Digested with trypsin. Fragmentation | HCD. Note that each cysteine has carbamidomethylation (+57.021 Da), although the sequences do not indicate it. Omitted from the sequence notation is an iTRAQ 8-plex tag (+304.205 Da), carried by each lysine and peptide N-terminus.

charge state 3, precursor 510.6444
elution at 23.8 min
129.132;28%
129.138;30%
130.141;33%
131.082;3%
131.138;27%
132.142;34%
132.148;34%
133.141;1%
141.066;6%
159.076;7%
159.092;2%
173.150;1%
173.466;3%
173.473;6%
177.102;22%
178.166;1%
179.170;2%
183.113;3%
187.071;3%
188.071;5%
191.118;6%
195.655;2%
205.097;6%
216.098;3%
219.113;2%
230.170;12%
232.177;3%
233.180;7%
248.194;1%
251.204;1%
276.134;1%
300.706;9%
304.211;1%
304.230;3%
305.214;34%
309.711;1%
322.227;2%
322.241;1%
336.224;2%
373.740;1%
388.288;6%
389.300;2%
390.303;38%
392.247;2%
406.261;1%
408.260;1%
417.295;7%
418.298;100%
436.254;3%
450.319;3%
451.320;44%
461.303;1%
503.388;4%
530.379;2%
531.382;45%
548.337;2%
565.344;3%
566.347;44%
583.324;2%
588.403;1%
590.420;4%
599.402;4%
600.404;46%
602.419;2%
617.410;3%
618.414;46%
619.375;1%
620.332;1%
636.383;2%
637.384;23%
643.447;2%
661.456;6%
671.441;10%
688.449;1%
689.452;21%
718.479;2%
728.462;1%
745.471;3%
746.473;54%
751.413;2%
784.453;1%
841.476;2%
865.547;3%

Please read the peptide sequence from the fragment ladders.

Precursor m/z 510.6444 at 3+ works out to 1528.911 Da neutral mass.

y-ion ladder, read starting at the C-terminus, from H2O plus a proton (19.018):
y1 451.320: +432.302 = K(+304.21)
y2 566.347: +115.027 = D
y3 637.384: +71.037 = A
y4 784.453: +147.069 = F
y5 841.476: +57.023 = G
Taking the last y ion from MH+ leaves 688.44 = a gap of unknown composition

Start at 1.007 (a proton) and follow the b series from the N-terminus:
b1 418.298: +417.291 = L/I with the terminal +304.21
b2 531.382: +113.084 = L/I
b3 618.414: +87.032 = S
b4 689.452: +71.038 = A
b5 746.473: +57.021 = G

This spectrum was matched to IISAGFADK, which has a computed mass of 1528.907 Da. Note that the steps do not separate L from I.

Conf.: confident, 99%
Annotation: 451.320 (y1), 566.347 (y2), 637.384 (y3), 784.453 (y4), 841.476 (y5), 418.298 (b1), 531.382 (b2), 618.414 (b3), 689.452 (b4), 746.473 (b5), 548.337 (y2-H2O), 619.375 (y3-H2O), 600.404 (b3-H2O), 671.441 (b4-H2O), 728.462 (b5-H2O), 390.303 (a1), 503.388 (a2), 590.420 (a3), 661.456 (a4), 718.479 (a5), 131.082 (internal SA-CO), 141.066 (internal SA-H2O), 159.076 (internal SA), 177.102 (internal GF-CO), 187.071 (internal AD), 191.118 (internal FA-CO), 205.097 (internal GF), 216.098 (internal SAG), 219.113 (internal FA), 276.134 (internal AGF), 305.214 (cleaved tag)